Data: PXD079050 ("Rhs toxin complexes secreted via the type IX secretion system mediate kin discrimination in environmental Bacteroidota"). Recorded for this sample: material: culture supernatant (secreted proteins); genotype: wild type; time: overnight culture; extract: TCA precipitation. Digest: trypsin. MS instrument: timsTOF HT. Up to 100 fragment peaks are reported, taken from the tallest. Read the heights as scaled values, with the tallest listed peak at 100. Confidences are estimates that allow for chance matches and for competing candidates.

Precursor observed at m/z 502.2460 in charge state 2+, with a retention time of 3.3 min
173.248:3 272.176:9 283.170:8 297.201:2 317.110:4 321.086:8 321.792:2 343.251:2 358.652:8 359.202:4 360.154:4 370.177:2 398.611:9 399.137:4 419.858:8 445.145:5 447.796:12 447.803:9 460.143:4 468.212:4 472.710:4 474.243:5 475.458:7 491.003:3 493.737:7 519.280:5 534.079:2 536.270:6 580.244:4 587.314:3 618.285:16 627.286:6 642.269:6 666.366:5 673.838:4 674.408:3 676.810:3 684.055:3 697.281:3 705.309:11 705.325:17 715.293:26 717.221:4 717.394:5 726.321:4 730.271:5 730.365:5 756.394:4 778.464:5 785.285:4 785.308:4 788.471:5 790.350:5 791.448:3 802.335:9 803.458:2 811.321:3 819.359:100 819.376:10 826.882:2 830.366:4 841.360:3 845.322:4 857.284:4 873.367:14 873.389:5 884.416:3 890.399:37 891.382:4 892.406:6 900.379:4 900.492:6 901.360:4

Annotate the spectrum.
y2+ 272.176, NSD internal 317.110, y3+ 359.202, prec-NH3++ 493.737, y6+ 618.285, y7+ 705.309, b8-NH3+ 715.293, y8-NH3+ 802.335, y8+ 819.359, y9-NH3+ 873.367, y9+ 890.399

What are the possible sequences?
IANSDGSSPR - 99%

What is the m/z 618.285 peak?
You are looking at y6+ at m/z 618.285, which corresponds to the last 6 residues (DGSSPR), charge 1+.

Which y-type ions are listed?
y2, y3, y6, y7, y8 and y9.